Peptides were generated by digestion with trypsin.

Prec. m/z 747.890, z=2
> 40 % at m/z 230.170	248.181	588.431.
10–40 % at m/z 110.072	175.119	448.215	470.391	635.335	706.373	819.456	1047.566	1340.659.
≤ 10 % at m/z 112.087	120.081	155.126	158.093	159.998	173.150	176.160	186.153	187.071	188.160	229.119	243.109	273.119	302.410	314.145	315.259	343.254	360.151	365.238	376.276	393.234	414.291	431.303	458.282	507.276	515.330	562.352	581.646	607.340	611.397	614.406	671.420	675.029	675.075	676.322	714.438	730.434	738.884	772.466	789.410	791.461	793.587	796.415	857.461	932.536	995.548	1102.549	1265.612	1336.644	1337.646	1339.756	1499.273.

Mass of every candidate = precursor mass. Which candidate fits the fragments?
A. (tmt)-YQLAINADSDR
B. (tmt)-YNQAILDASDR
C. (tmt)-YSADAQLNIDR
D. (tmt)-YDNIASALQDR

B; (tmt)-YNQAILDASDR.

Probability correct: 0.99
Interpreted peaks: cleaved tag 230.170, y4+ 448.215, y1+ 175.119, b4+ 706.373, b7+ 1047.566, b5+ 819.456, b3+ 635.335, b1+ 393.234, a1+ 365.238, y10+ 1102.549, b2+ 507.276, y1-NH3+ 158.093, b6+ 932.536, p-H2O++ 738.884, y7+ 789.410, y2-NH3+ 273.119, a5+ 791.461, y3-NH3+ 360.151, y6+ 676.322, a3+ 607.340, internal NQA 314.145, imm. R-NH3 112.087